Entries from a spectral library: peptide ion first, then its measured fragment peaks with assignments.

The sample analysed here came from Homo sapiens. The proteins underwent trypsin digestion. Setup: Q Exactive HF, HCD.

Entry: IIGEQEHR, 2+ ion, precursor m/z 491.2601
	(110.072 : 38) imm. H
	(120.081 : 8)
	(129.110 : 59)
	(136.077 : 6)
	(155.081 : 5)
	(158.093 : 14) y1-NH3
	(160.153 : 7)
	(165.070 : 5)
	(172.116 : 7)
	(173.092 : 13)
	(175.119 : 67) y1
	(191.159 : 6)
	(199.181 : 50) a2
	(201.087 : 8)
	(215.139 : 7)
	(217.137 : 17)
	(223.875 : 7)
	(226.120 : 5)
	(227.176 : 6) b2
	(262.151 : 6)
	(271.177 : 4)
	(288.204 : 15)
	(301.743 : 4)
	(312.178 : 22) y2
	(331.211 : 6)
	(342.204 : 4)
	(378.177 : 5) y6^2+
	(409.232 : 17)
	(416.264 : 5)
	(417.250 : 4)
	(425.263 : 6)
	(434.714 : 6) y7^2+
	(435.277 : 6)
	(442.758 : 6)
	(458.292 : 4)
	(460.253 : 5)
	(482.749 : 7) p-NH3^2+
	(528.278 : 4)
	(540.291 : 6)
	(545.303 : 7)
	(546.291 : 14)
	(569.278 : 14) y4
	(582.355 : 9)
	(608.403 : 6)
	(616.341 : 8)
	(650.326 : 4)
	(661.316 : 19)
	(669.330 : 9)
	(694.327 : 4)
	(698.320 : 5) y5
	(717.385 : 6)
	(731.337 : 5)
	(736.463 : 12)
	(737.457 : 6)
	(738.325 : 8)
	(755.342 : 100) y6
	(769.495 : 8)
	(782.413 : 12)
	(794.379 : 6)
	(834.441 : 5)
	(844.425 : 9)
	(845.444 : 8)
	(868.426 : 14) y7
	(882.403 : 4)
Chance of being right: 99%

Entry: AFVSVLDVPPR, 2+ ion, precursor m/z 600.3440
	(110.072 : 66)
	(120.081 : 100) imm. F
	(129.110 : 66)
	(136.076 : 75)
	(141.102 : 18)
	(156.077 : 8)
	(158.093 : 10) y1-NH3
	(159.091 : 8)
	(169.098 : 8) internal VS-H2O
	(173.129 : 12)
	(175.119 : 50) y1
	(183.113 : 12)
	(185.165 : 6)
	(187.108 : 7) internal VS
	(191.118 : 49) a2
	(197.129 : 7) internal VP
	(201.123 : 26)
	(213.087 : 11)
	(219.113 : 52) b2
	(223.590 : 9)
	(232.141 : 8)
	(233.165 : 12)
	(235.109 : 7)
	(237.122 : 9)
	(251.151 : 7)
	(268.166 : 7)
	(288.202 : 18)
	(301.130 : 8)
	(304.129 : 9)
	(304.163 : 9)
	(342.130 : 13)
	(352.198 : 12) y3-NH3
	(362.181 : 7)
	(369.224 : 38) y3
	(379.209 : 8)
	(387.204 : 20) b4-H2O
	(419.691 : 9)
	(428.695 : 9)
	(433.203 : 8)
	(444.185 : 7)
	(455.212 : 10)
	(468.293 : 63) y4
	(480.256 : 45)
	(495.217 : 7)
	(501.203 : 7)
	(525.228 : 7)
	(546.290 : 11)
	(564.275 : 6)
	(577.270 : 11)
	(583.323 : 21) y5
	(586.295 : 11)
	(592.273 : 13)
	(595.282 : 41)
	(614.287 : 10)
	(663.310 : 6)
	(676.339 : 7)
	(696.405 : 40) y6
	(708.367 : 26)
	(795.472 : 10) y7
	(871.429 : 16)
	(882.503 : 37) y8
	(972.477 : 27)
	(981.576 : 14) y9
	(1135.543 : 13)
Chance of being right: 99%

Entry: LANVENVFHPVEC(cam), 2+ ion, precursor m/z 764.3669
	(110.072 : 45) imm. H
	(120.081 : 28) imm. F
	(129.110 : 100)
	(133.043 : 9) imm. C(cam)
	(136.076 : 21)
	(141.103 : 8)
	(157.134 : 28) a2
	(169.097 : 16)
	(169.133 : 10)
	(171.113 : 8)
	(175.119 : 31)
	(179.049 : 22) y1
	(185.128 : 36) b2
	(186.088 : 12)
	(186.123 : 25)
	(214.119 : 17)
	(223.018 : 19)
	(229.156 : 12)
	(235.119 : 10)
	(242.150 : 15)
	(261.161 : 7)
	(271.185 : 8)
	(286.141 : 8)
	(290.080 : 28) y2-H2O
	(299.172 : 52) b3
	(301.139 : 10)
	(308.092 : 14) y2
	(326.173 : 13) internal PVE
	(330.129 : 27)
	(343.162 : 12) internal NVE
	(345.227 : 14)
	(347.173 : 8)
	(370.246 : 11) a4
	(398.241 : 9) b4
	(417.186 : 9)
	(498.243 : 8) internal NVFH
	(504.212 : 46) y4
	(545.307 : 11)
	(599.299 : 9)
	(623.264 : 18) y5-H2O
	(627.294 : 18)
	(633.819 : 39)
	(641.269 : 11) y5
	(685.362 : 13)
	(700.405 : 8)
	(784.437 : 10)
	(788.338 : 18) y6
	(803.391 : 8)
	(820.433 : 9)
	(823.397 : 9)
	(845.390 : 26)
	(887.410 : 10) y7
	(957.510 : 8)
	(958.480 : 25)
	(994.485 : 10)
	(1001.449 : 19) y8
	(1019.539 : 8)
	(1086.532 : 24)
	(1112.488 : 8) y9-H2O
	(1130.488 : 24) y9
	(1169.570 : 10)
	(1229.571 : 8) y10
	(1244.620 : 8)
	(1343.598 : 8) y11
Chance of being right: 99%